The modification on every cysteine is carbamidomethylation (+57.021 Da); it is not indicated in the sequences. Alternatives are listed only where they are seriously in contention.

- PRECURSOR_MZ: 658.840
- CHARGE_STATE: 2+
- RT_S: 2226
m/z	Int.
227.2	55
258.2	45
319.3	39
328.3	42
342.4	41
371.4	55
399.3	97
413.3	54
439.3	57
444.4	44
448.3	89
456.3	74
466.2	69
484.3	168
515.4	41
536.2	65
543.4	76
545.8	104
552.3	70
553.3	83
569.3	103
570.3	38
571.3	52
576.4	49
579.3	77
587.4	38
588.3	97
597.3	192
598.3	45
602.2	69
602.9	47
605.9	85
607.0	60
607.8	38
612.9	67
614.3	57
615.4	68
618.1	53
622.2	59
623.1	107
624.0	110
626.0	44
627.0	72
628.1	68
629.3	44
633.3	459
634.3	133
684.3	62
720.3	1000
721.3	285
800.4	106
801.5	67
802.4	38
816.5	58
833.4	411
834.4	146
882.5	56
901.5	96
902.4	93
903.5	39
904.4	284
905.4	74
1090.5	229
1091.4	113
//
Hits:
#1 LLGEAISGQESGR: 99%
Mods: none
Elemental formula: C54H93N17O21
Bonds covered: 8 of 12
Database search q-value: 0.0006
Source protein: Oxidoreductase (PP_5273, Q88CA8)
Protein positions: 382-394
Order taken from the database: G3-E4, S11-R13
Fragment matches: y3 (319.3), y4 (448.3), y5 (576.4), y6 (633.3), y7 (720.3), y8 (833.4), y9 (904.4), y11 (1090.5), y11^2 (545.8), b2 (227.2), b4 (413.3), b5 (484.3), b6 (597.3), b7 (684.3), y6-18 (615.4), b5-18 (466.2), b6-18 (579.3), a5 (456.3), b6 isotope (598.3), y6 isotope (634.3), y7 isotope (721.3), y8 isotope (834.4), y9 isotope (905.4), y11 isotope (1091.4)

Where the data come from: Source species: Pseudomonas putida KT2440. Recorded for this sample: strain: KT2440; material: PHA granules; medium: M63 nitrogen-limited minimal medium with 15 mM sodium octanoate; time: 24 hours; extract: sucrose gradient granule isolation. The proteins were cleaved with trypsin. Recorded with CID fragmentation (instrument: LTQ Orbitrap Velos). Expect fragment mass errors of up to 0.5 m/z.